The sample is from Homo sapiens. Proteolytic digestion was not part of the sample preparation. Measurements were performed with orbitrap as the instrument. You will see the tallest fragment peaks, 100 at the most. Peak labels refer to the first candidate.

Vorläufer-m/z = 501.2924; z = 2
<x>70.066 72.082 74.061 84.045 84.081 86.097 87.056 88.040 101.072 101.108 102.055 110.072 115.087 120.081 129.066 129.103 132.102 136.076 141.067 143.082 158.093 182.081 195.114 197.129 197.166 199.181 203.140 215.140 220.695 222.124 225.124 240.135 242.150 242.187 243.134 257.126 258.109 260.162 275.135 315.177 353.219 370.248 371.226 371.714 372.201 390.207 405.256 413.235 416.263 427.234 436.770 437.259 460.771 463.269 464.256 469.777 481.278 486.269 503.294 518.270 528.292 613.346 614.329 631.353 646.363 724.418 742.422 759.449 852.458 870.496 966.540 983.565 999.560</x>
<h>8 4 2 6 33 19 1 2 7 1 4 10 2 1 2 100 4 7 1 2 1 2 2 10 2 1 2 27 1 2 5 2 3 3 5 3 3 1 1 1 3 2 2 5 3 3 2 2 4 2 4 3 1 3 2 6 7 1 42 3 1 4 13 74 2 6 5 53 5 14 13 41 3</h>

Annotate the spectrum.
m/z 84.045: imm(E-H2O)
m/z 84.081: imm(K-NH3)
m/z 86.097: imm(L/I)
m/z 101.072: imm(Q)
m/z 101.108: imm(K)
m/z 102.055: a1
m/z 132.102: y1
m/z 215.140: a2
m/z 225.124: b2-H2O
m/z 242.150: y2-H2O
m/z 242.187: int(LK)
m/z 243.134: b2
m/z 260.162: y2
m/z 353.219: b3-H2O
m/z 370.248: int(LKQ)
m/z 371.226: b3
m/z 371.714: b6^2
m/z 372.201: int(QSR)
m/z 416.263: y3
m/z 427.234: b7-NH3^2
m/z 436.770: y7^2
m/z 481.278: b4-H2O
m/z 486.269: y4-NH3
m/z 503.294: y4
m/z 613.346: y5-H2O
m/z 614.329: y5-NH3
m/z 631.353: y5
m/z 724.418: b6-H2O
m/z 742.422: b6
m/z 759.449: y6

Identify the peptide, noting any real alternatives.
ELKQSRQL
Conf.: 99%

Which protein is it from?
Pumilio homolog 3 (PUM3, Q15397), residues 119 to 126.